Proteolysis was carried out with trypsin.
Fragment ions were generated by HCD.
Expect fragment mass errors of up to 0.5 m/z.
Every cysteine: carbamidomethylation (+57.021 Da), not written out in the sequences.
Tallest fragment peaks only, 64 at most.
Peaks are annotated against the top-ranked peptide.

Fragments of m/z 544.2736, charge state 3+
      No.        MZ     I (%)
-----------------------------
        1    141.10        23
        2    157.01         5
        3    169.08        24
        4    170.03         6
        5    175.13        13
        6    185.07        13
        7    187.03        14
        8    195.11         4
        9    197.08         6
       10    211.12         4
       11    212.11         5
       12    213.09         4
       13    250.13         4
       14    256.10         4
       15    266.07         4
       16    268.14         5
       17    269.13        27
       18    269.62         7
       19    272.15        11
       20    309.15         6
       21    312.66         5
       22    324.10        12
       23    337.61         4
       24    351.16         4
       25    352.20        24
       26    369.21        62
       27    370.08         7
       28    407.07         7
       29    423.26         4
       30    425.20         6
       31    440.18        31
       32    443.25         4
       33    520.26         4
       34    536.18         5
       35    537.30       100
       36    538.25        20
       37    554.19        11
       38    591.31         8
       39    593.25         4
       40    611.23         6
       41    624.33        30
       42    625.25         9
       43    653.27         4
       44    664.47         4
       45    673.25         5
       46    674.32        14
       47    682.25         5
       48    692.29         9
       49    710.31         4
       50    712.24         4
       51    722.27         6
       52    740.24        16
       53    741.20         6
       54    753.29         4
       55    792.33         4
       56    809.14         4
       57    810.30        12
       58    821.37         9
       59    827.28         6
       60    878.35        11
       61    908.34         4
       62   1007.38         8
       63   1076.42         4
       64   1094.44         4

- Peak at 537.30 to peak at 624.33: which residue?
  With a residue mass of 87.03, serine (S) matches the gap of 87.03.

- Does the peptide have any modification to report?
  No, none to report.

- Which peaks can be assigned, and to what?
  169.08 → a2+
175.13 → y1+
185.07 → y3++
197.08 → b2+
250.13 → b3-H2O+
268.14 → b3+
269.13 → y5++
272.15 → y2+
312.66 → y6++
351.16 → y3-H2O+
352.20 → y3-NH3+
369.21 → y3+
370.08 → y3+ M+1
423.26 → y4-NH3+
440.18 → y4+
520.26 → y5-NH3+
537.30 → y5+
538.25 → y5+ M+1
591.31 → b6+
624.33 → y6+
625.25 → y6+ M+1
674.32 → b7-H2O+
682.25 → y13++
692.29 → b7+
753.29 → y7+
792.33 → y8-H2O+
810.30 → y8+
821.37 → b8+
878.35 → b9+
1007.38 → b10+
1076.42 → b11-H2O+
1094.44 → b11+

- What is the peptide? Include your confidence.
  VPAPPETEGESPAPPR (very strong, 99%)

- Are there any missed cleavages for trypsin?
  None were missed.

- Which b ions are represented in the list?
  b2, b3, b6, b7, b8, b9, b10 and b11.

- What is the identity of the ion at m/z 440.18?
  Ion y4+ is the peak at m/z 440.18: the last 4 residues (APPR), charge 1+.